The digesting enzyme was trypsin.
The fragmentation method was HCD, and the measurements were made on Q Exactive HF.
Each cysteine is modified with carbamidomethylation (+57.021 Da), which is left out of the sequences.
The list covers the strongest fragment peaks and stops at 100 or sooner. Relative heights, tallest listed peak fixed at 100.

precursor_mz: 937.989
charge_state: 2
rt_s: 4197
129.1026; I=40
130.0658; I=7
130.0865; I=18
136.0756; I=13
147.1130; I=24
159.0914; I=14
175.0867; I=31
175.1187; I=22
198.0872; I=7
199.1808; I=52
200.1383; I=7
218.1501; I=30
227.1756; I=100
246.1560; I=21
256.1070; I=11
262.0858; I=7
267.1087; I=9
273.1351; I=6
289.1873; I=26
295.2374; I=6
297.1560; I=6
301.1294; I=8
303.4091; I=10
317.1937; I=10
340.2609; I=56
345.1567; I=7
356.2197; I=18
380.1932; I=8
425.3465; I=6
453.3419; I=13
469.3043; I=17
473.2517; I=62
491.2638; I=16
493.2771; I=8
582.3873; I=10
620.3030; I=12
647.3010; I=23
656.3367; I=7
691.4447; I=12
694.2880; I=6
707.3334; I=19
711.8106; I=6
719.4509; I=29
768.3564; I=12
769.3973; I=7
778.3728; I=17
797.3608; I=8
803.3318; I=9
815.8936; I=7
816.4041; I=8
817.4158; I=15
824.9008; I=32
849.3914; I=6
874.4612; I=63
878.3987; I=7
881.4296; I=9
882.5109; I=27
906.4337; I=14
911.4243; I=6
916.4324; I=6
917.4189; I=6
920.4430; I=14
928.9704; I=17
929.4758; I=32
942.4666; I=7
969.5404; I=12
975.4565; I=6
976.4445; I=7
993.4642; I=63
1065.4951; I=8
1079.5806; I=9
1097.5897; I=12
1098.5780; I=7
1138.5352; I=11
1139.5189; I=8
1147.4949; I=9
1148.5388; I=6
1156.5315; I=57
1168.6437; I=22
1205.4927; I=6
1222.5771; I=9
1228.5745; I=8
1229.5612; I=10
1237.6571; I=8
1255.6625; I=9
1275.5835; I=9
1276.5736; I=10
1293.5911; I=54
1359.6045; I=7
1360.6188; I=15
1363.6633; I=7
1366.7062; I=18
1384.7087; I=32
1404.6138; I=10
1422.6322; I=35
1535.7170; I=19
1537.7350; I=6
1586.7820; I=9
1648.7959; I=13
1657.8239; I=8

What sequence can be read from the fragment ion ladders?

The precursor at m/z 937.989, charge 2+, has a neutral mass of 1873.963 Da.

y-ion series, C-terminus onward, starting at 19.018 (water plus a proton):
y1 147.1130: +128.0952 = K
y2 218.1501: +71.0371 = A
y3 289.1873: +71.0372 = A
y(n) 491.2638: +202.0765 = possibly A + M, or D + S, or T + T
y(n) 620.3030: +129.0392 = E
y(n) 707.3334: +87.0304 = S
y(n) 778.3728: +71.0394 = A
y(n) 906.4337: +128.0609 = Q
y(n) 993.4642: +87.0305 = S
y(n) 1156.5315: +163.0673 = Y
y(n) 1293.5911: +137.0596 = H
y(n) 1422.6322: +129.0411 = E
y(n) 1535.7170: +113.0848 = L/I
y(n) 1648.7959: +113.0789 = L/I
The gap from the last y ion to the whole peptide (MH+) is 226.17, which corresponds to perhaps L/I + L/I

b series, N-terminal end first, starting from the mass of a proton (1.007):
b2 227.1756: +226.1683 = perhaps L/I + L/I
b3 340.2609: +113.0853 = L/I
b4 453.3419: +113.0810 = L/I
b5 582.3873: +129.0454 = E
b6 719.4509: +137.0636 = H
b7 882.5109: +163.0600 = Y
b8 969.5404: +87.0295 = S
b9 1097.5897: +128.0493 = Q
b10 1168.6437: +71.0540 = A
b11 1255.6625: +87.0188 = S
b12 1384.7087: +129.0462 = E
b(n) 1586.7820: +202.0733 = possibly A + M, or D + S
b(n) 1657.8239: +71.0419 = A
From the last b ion up to MH+ less water: 199.14 = possibly A + K

Reading, N- to C-terminus: {226.1683}LLEHYSQASE{202.0733}AAK (unresolved stretches are given as masses). L stands for leucine or isoleucine, which have the same mass.

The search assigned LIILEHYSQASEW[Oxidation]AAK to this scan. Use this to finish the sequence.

226.1683 Da is LI, whose residues add up to 226.168.
202.0733 Da is W[Oxidation], whose residues add up to 202.074.
The whole peptide comes to 1873.957 Da, against 1873.963 measured.

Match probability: 90%
Assignments: 147.1130: y1+; 218.1501: y2+; 289.1873: y3+; 491.2638: y4+; 620.3030: y5+; 707.3334: y6+; 778.3728: y7+; 906.4337: y8+; 993.4642: y9+; 1156.5315: y10+; 1293.5911: y11+; 647.3010: y11++; 1422.6322: y12+; 711.8106: y12++; 1535.7170: y13+; 768.3564: y13++; 1648.7959: y14+; 824.9008: y14++; 227.1756: b2+; 340.2609: b3+; 453.3419: b4+; 582.3873: b5+; 719.4509: b6+; 882.5109: b7+; 969.5404: b8+; 1097.5897: b9+; 1168.6437: b10+; 1255.6625: b11+; 1384.7087: b12+; 1586.7820: b13+; 1657.8239: b14+; 129.1026: y1-H2O+; 130.0865: y1-NH3+; 200.1383: y2-H2O+; 473.2517: y4-H2O+; 975.4565: y9-H2O+; 976.4445: y9-NH3+; 1275.5835: y11-H2O+; 1276.5736: y11-NH3+; 1404.6138: y12-H2O+; 815.8936: y14-H2O++; 1079.5806: b9-H2O+; 1237.6571: b11-H2O+; 1366.7062: b12-H2O+; 199.1808: a2+; 425.3465: a4+; 928.9704: precursor-H2O++; 929.4758: precursor-NH3++; 267.1087: int(EH); 273.1351: int(HY-CO); 301.1294: int(HY); 345.1567: int(W[Oxidation]AA); 356.2197: int(ILE); 380.1932: int(LEH); 469.3043: int(IILE); 493.2771: int(ILEH); 136.0756: immonium Y; 159.0914: immonium W